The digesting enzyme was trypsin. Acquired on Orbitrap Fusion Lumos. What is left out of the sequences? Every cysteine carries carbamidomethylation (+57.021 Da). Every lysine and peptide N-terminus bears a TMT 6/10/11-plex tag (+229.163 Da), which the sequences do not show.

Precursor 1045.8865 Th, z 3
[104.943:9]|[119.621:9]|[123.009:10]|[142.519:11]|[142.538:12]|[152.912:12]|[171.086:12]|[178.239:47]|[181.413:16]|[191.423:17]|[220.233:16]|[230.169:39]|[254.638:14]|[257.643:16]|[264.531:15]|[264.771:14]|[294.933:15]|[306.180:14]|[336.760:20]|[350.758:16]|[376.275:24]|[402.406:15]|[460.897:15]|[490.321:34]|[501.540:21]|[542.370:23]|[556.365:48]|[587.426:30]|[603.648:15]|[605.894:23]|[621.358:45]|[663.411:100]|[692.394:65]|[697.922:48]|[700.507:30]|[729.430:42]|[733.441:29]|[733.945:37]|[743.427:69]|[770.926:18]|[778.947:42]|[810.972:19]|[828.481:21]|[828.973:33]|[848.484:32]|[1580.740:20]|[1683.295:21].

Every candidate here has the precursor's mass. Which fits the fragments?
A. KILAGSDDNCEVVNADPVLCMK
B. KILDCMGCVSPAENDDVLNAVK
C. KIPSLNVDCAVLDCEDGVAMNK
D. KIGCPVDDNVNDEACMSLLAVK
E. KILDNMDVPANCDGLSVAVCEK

C, which is KIPSLNVDCAVLDCEDGVAMNK.

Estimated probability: 99%
Peak labels:
  663.411 b8^2
  743.427 b9^2
  692.394 y4
  556.365 b6^2
  621.358 y3
  778.947 b10^2
  230.169 intact tag
  490.321 y2
  848.484 y6
  700.507 b2
  587.426 b1
  376.275 y1
  605.894 b7^2
  828.481 b11^2
  350.758 b2^2